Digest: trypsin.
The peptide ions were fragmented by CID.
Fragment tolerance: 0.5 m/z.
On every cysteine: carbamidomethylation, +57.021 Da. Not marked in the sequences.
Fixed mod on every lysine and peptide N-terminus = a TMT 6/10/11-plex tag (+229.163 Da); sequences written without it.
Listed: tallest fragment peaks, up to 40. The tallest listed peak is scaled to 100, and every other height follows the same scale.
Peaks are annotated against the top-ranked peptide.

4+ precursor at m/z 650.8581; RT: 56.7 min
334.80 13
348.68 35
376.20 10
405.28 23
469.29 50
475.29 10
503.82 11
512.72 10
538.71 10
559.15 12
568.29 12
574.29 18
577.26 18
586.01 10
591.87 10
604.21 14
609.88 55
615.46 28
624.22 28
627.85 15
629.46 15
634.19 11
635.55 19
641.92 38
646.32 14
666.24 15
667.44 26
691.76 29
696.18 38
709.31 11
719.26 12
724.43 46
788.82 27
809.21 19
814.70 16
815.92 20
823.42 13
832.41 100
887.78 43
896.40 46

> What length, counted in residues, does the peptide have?
The peptide is 17 residues long.

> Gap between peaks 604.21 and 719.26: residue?
Subtraction gives 115.05, which matches the residue mass of aspartate (D) (115.03).

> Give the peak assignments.
376.20 y1 +K; 475.29 y2 +V; 604.21 y3 +E; 719.26 y4 +D; 538.71 y5²⁺ +K; 574.29 y6²⁺ +A; 609.88 y7²⁺ +A; 667.44 y8²⁺ +D; 724.43 y9²⁺ +N; 788.82 y10²⁺ +E; 832.41 y11²⁺ +S; 896.40 y12²⁺ +Q; 559.15 b3 +ELS; 696.18 b4 +H; 348.68 b4²⁺; 809.21 b5 +L; 405.28 b5²⁺; 469.29 b6²⁺ +Q; 512.72 b7²⁺ +S; 577.26 b8²⁺ +E; 634.19 b9²⁺ +N; 691.76 b10²⁺ +D; 568.29 b8-H2O²⁺; 646.32 parent-H2O⁴⁺

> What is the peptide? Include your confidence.
ELSHLQSENDAAKDEVK
How sure: near certain

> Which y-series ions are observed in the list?
y1, y2, y3, y4, y5, y6, y7, y8, y9, y10, y11 and y12.

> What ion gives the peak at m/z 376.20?
It is y1 at m/z 376.20: the last residue (K), charge 1+.

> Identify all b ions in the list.
b3, b4, b5, b6, b7, b8, b9 and b10.